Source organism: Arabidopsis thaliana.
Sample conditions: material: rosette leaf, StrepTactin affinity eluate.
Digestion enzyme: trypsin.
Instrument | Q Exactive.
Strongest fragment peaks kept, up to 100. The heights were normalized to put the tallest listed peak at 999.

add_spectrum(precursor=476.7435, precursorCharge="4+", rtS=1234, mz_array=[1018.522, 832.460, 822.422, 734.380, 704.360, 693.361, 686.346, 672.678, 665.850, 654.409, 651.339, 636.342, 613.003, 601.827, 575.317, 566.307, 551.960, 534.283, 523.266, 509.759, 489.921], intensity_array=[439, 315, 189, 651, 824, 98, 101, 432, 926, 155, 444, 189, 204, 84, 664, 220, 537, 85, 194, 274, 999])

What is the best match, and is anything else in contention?
SYSVHGAALGEKEVEATR (confidence 0.99)

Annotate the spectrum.
489.921 (y14+++), 665.850 (y13++), 704.360 (y6), 575.317 (y5), 734.380 (y14++), 551.960 (y16+++), 1018.522 (y9), 832.460 (y7), 509.759 (y9++), 566.307 (y10++), 686.346 (y6-H2O), 601.827 (y11++)

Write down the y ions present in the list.
y5, y6, y7, y9, y10, y11, y13, y14 and y16.